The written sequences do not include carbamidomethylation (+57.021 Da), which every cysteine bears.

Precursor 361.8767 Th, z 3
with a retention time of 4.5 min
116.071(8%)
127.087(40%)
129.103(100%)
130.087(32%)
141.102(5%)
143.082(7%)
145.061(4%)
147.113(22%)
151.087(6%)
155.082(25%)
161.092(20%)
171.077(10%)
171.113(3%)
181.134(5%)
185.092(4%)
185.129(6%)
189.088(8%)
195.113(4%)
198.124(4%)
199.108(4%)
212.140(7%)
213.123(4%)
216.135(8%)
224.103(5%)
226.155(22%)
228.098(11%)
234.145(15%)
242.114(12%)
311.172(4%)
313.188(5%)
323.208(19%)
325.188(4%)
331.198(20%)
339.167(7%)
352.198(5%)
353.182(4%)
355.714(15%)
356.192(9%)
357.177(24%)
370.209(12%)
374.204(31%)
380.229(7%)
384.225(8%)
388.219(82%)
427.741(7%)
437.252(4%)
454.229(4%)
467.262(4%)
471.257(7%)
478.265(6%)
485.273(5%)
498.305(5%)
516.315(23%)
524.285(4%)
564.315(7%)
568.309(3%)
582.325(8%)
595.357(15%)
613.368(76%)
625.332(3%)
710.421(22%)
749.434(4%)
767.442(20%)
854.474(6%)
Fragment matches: 147.113 y1, 234.145 y2, 331.198 y3, 388.219 y4, 516.315 y5, 613.368 y6, 710.421 y7, 355.714 y7++, 767.442 y8, 384.225 y8++, 854.474 y9, 427.741 y9++, 478.265 y10++, 374.204 b4, 471.257 b5, 568.309 b6, 129.103 y1-H2O, 130.087 y1-NH3, 216.135 y2-H2O, 313.188 y3-H2O, 370.209 y4-H2O, 498.305 y5-H2O, 595.357 y6-H2O, 749.434 y8-H2O, 212.140 b2-H2O, 213.123 b2-NH3, 356.192 b4-H2O, 357.177 b4-NH3, 454.229 b5-NH3, 127.087 internal GP-CO, 145.061 internal SG, 155.082 internal GP, 161.092 internal TS-CO, 171.077 internal TS-H2O, 185.092 internal PS, 189.088 internal TS, 195.113 internal PP, 224.103 internal SGP-H2O, 226.155 internal PK, 242.114 internal SGP, 323.208 internal PPK, 339.167 internal SGPP, 380.229 internal GPPK, 467.262 internal PKGPS, 564.315 internal PPKGPS
Match: KTSGPPKGPSK
Chance of being right: 0.99
Modified residues: none | Molecular formula: C47H82N14O15 | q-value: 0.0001 | Organism: Mus musculus | Measured neutral mass: 1082.608 Da | Order taken from the database: none

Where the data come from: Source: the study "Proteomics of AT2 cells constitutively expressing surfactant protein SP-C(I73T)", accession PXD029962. The sample comes from Mus musculus. Experimental condition: strain: C57BL/6J; material: isolated lung alveolar type 2 cells; genotype: wild type (WT/CreERT). The protease here was trypsin. Run on Q Exactive HF, fragmented with HCD.